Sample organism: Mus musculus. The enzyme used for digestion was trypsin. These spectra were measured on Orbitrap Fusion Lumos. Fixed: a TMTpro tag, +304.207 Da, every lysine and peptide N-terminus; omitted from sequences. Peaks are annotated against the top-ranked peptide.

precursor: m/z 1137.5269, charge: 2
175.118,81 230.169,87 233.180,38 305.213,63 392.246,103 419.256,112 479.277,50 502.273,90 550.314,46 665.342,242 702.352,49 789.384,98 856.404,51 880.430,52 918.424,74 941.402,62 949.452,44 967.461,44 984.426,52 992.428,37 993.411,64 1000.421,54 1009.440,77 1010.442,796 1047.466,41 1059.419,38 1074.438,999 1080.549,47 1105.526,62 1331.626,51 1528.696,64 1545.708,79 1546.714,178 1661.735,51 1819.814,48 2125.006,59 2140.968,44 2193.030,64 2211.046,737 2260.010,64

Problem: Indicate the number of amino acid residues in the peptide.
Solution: Length: 18 residues.

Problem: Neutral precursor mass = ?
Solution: Using (m/z − 1.00728) × 2, the mass is 2273.039 Da.

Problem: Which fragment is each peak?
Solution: {"175.12": "y1", "502.27": "y4", "702.35": "y6", "789.38": "y7", "918.42": "y8", "1047.47": "y9", "392.25": "b1", "479.28": "b2", "550.31": "b3", "665.34": "b4", "880.43": "b6", "967.46": "b7", "1080.55": "b8", "1545.71": "y14-CH4SO", "949.45": "b7-H2O", "1105.53": "p-CH4SO^2", "305.21": "intact tag"}

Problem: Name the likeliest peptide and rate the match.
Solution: {"SSADQSSLM[Oxidation]EESAEQAQR": "99%"}